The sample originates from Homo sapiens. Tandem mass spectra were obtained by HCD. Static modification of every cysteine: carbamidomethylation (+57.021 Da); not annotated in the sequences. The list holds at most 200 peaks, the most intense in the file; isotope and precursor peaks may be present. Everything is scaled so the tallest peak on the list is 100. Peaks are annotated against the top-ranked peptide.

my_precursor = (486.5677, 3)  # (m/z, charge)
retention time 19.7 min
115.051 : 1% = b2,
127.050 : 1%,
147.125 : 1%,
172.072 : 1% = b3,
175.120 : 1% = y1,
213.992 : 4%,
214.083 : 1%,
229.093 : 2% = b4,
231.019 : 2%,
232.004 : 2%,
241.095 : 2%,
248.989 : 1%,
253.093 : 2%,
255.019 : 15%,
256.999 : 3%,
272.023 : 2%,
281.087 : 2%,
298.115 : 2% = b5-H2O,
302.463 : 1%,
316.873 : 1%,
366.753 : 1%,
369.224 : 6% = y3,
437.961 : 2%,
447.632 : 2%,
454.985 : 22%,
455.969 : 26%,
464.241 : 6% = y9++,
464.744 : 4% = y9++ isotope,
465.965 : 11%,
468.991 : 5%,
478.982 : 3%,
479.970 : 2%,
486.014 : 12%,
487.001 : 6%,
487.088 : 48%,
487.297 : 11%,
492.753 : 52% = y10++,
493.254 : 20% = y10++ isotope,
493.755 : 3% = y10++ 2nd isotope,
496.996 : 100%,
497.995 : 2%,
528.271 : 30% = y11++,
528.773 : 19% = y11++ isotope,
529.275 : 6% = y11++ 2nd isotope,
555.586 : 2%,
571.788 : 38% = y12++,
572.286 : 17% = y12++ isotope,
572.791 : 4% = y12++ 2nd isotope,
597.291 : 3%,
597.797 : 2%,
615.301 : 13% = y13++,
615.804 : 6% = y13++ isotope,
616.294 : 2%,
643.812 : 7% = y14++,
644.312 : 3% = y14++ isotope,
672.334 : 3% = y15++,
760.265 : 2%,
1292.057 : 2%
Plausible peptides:
#1 GGGGSSAGGSGNSRPPR (very high)
Modifications: none
Elemental formula: C55H92N24O23
Theoretical neutral mass: 1456.6767 Da
Explained intensity: 44%
Bond coverage: 9 of 16
Protein: Hsp70-binding protein 1 (HSPBP1, Q9NZL4)
Location: 27-43
Species: Homo sapiens
Residues the ladder does not order: G9-R14